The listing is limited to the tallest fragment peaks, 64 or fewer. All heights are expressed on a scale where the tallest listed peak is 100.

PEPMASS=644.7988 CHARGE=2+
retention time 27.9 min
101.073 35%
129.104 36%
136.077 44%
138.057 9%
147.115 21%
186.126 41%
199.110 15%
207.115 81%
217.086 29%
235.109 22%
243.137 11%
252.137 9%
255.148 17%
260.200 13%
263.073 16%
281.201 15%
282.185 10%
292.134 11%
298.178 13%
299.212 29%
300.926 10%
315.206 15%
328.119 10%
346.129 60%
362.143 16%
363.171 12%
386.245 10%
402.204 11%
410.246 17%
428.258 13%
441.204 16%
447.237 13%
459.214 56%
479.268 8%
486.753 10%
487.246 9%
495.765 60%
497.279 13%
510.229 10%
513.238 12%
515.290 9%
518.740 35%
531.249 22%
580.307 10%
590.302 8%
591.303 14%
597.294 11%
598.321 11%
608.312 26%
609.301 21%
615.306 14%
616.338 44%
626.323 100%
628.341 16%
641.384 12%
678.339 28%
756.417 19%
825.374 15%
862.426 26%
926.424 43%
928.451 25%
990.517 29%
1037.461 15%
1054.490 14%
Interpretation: AYQTM[Oxidation]SSDEIK, probability 99%
Error: +13.8 ppm
Explained intensity: 32%
Backbone bonds with an ion: 7 of 10
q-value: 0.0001
From protein: Uncharacterized protein (KII88_02895, A0AB35FYG9)
Protein positions: 51-61
Protein's organism: Leuconostoc gelidum
Measured neutral mass: 1287.583 Da
Interpreted peaks: 207.115 is a2; 136.077 is immonium Y; 926.424 is y8; 129.104 is y1-H2O; 518.740 is y9-H2O++; 101.073 is immonium Q; 678.339 is y6; 862.426 is y8-CH4SO; 235.109 is b2; 147.115 is y1; 1037.461 is y9-NH3; 825.374 is y7; 591.303 is y5; 1054.490 is y9; 260.200 is y2; 363.171 is b3; 487.246 is y4-NH3
Likely co-fragmented peptide: M[Oxidation]DVDANPDTPAK, charge 2, m/z 645.30; its peaks: 263.073 is b2; 315.206 is y3; 362.143 is b3; 628.341 is y6; 928.451 is y9

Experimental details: Recorded for this sample: material: bacterial cells; medium: meat simulation medium; time: exponential growth phase. Peptides were generated by digestion with trypsin. The fragmentation method was HCD, and the measurements were made on Q Exactive HF-X.